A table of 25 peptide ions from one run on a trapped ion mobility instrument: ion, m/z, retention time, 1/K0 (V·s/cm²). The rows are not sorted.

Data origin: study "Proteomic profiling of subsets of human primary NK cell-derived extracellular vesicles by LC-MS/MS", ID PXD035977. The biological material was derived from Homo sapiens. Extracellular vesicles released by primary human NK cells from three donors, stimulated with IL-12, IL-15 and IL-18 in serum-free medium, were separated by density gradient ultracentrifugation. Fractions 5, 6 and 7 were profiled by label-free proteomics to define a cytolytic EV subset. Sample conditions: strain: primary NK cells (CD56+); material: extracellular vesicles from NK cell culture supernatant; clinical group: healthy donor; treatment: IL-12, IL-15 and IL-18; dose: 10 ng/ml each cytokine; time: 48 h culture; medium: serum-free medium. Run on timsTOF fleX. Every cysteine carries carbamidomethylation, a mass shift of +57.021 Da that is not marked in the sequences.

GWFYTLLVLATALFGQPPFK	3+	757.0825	65.8	1.076
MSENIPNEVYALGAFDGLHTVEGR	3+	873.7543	44.7	1.137
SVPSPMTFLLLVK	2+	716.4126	56.7	1.017
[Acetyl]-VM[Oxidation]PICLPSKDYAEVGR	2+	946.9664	33.0	1.202
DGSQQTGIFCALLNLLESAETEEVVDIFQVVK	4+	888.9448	66.0	1.129
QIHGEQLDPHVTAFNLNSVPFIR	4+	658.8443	40.4	0.979
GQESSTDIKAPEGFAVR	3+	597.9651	19.9	0.871
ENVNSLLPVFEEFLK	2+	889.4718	59.7	1.122
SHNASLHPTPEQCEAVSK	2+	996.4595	8.5	1.154
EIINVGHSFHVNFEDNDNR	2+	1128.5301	27.4	1.224
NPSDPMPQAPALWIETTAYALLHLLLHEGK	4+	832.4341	65.4	1.078
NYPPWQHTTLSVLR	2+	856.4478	28.2	1.114
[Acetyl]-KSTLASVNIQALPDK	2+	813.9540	38.8	1.081
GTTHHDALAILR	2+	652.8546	12.4	0.994
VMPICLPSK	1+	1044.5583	24.3	1.273
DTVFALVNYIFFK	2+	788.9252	64.3	1.107
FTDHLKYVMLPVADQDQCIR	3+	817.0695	59.2	0.960
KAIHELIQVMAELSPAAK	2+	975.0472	35.8	1.184
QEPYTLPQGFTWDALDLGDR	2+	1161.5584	53.0	1.266
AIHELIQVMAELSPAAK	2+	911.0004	43.1	1.147
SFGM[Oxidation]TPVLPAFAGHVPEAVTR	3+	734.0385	36.3	0.990
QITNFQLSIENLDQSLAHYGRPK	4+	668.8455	41.3	0.897
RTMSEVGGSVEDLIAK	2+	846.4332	26.1	1.108
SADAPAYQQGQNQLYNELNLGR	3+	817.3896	33.4	0.940
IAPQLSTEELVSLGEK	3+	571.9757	35.8	0.869